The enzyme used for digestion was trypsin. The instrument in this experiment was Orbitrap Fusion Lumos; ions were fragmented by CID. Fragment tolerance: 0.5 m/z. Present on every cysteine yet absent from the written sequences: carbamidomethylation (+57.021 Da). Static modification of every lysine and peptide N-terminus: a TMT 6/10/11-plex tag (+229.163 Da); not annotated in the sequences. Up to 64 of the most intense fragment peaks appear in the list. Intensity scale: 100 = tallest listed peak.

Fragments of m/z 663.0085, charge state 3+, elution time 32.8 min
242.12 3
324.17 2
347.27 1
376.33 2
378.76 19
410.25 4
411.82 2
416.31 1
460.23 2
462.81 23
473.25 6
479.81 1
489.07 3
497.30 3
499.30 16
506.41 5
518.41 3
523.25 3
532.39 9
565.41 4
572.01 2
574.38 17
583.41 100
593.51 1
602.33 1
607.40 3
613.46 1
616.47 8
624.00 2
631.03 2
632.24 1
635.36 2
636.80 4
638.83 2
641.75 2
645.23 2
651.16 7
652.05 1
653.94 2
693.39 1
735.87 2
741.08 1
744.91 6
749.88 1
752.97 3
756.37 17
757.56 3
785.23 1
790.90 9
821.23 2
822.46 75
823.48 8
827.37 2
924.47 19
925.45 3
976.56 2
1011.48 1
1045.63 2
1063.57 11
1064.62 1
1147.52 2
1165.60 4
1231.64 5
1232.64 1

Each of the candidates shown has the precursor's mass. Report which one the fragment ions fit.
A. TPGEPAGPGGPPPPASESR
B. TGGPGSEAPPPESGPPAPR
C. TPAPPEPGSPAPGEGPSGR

Choose C, TPAPPEPGSPAPGEGPSGR. b and y ions matched in the spectrum: 4 for A, 1 for B and 19 for C.

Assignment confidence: 0.99
Assigned peaks: 378.76 y8++, 410.25 b2-H2O, 462.81 y10++, 473.25 y5, 497.30 y11-H2O++, 499.30 b3, 506.41 y11++, 523.25 b9-H2O++, 532.39 b9++, 574.38 y13-H2O++, 583.41 y13++, 607.40 b11-H2O++, 616.47 b11++, 744.91 y16++, 756.37 y8, 757.56 y8 iso1, 822.46 b6, 823.48 b6 iso1, 827.37 y9, 924.47 y10, 925.45 y10 iso1, 1011.48 y11, 1063.57 b9, 1064.62 b9 iso1, 1165.60 y13, 1231.64 b11, 1232.64 b11 iso1